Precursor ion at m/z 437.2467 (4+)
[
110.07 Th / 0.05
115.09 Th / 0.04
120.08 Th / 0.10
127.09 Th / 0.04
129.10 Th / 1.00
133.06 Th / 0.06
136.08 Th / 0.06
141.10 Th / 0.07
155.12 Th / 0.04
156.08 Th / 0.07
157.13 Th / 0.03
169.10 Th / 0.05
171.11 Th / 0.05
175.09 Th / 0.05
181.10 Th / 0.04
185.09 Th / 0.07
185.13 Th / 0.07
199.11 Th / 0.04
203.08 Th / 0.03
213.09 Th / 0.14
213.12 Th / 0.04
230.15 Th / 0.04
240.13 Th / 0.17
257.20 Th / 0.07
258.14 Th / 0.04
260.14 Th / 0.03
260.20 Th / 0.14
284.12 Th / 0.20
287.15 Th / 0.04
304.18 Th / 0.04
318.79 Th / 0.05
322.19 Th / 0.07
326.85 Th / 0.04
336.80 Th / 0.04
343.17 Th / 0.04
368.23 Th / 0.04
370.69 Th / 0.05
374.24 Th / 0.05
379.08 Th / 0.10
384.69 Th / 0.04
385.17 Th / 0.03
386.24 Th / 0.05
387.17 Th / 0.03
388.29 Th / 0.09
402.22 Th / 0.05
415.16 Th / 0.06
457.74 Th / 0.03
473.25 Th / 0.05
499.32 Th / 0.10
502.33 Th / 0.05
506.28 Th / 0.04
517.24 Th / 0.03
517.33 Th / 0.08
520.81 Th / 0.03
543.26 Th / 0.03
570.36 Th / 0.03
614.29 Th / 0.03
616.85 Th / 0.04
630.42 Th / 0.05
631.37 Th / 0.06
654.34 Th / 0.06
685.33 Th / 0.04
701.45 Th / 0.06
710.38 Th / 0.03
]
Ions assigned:
y2 +KL 260.20
y3 +K 388.29
y4 +E 517.33
y5 +L 630.42
y6 +A 701.45
y10 3+ 368.23
y13 2+ +DAM 710.38
y14 3+ +P 506.28
b2 +KT 230.15
b9 2+ 457.74
y4-H2O 499.32
b2-NH3 213.12
First choice: KTPDAMKAAMALEKKL (confidence 0.99)
Chemical formula: C76H136N20O22S2
Calculated mass: 1744.9579 Da
Matched intensity: 16%
Bonds covered: 9 of 15
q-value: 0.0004

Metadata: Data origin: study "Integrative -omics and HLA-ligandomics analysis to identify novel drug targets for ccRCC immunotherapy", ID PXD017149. Sample origin: Homo sapiens. HLA ligandomics of clear cell renal cell carcinoma tumors, paired non-tumor kidney tissue and benign tissues was used to find tumor-exclusive HLA-presented peptides. These were intersected with ccRCC-enriched pathway genes from transcriptomics to propose immunotherapy targets. Sample details: material: tumor tissue; clinical group: clear cell renal cell carcinoma; extract: HLA class II peptides (Tü39 and L243 immunoprecipitation). Prep note: protease digestion skipped. Which instrument and fragmentation? LTQ Orbitrap and HCD.